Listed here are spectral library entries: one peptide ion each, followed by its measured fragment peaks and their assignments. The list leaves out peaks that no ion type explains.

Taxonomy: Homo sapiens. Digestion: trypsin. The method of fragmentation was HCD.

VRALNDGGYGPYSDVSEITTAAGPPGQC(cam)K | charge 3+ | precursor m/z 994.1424
  129.103  82 [y1-H2O]
  136.076  171 [Y immonium]
  147.111  80 [y1]
  155.082  99 [int. GP]
  217.081  119 [int. SE]
  307.143  110 [y2]
  492.221  100 [y4]
  589.277  131 [y5]
  669.380  109 [b6]
  686.326  999 [y6]
  743.349  927 [y7]
  783.412  86 [b8]
  814.386  512 [y8]
  885.413  235 [y9]
  946.471  128 [b9]
  986.467  92 [y10]
  1003.497  126 [b10]
  1087.519  377 [y11]
Confidence in the match: almost certain